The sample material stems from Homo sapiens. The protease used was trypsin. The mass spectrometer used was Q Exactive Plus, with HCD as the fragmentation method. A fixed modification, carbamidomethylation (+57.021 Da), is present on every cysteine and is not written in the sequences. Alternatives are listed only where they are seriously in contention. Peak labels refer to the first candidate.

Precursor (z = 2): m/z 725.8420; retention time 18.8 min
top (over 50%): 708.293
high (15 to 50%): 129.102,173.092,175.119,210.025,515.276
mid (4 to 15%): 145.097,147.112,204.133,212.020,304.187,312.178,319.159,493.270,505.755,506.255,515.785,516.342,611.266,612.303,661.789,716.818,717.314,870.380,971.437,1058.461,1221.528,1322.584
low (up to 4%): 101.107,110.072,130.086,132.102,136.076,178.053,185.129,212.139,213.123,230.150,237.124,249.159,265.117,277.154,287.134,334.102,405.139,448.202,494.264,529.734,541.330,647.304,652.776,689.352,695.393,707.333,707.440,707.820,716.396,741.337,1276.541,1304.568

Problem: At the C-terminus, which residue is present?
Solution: That is arginine (R).

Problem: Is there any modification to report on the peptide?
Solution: No, there is none to report.

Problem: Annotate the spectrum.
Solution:
* 175.12 = y1
* 312.18 = y2
* 612.30 = y4
* 741.34 = y5
* 870.38 = y6
* 971.44 = y7
* 1058.46 = y8
* 529.73 = y8 2+
* 1221.53 = y9
* 611.27 = y9 2+
* 1322.58 = y10
* 661.79 = y10 2+
* 230.15 = b2
* 1276.54 = b10
* 1304.57 = y10-H2O
* 652.78 = y10-H2O 2+
* 212.14 = b2-H2O
* 213.12 = b2-NH3
* 101.11 = a1
* 717.31 = precursor-NH3 2+
* 110.07 = Imm-H
* 136.08 = Imm-Y

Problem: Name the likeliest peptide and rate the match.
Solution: KTYSTEEYHHR (99%)

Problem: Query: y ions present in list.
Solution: y1, y2, y4, y5, y6, y7, y8, y9 and y10.

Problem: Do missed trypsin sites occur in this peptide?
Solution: Cleavage did not occur after K1; the total is 1.

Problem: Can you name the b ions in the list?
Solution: b2 and b10.

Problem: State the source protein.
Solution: Pro-cathepsin H (CTSH, P09668), residues 44 to 54.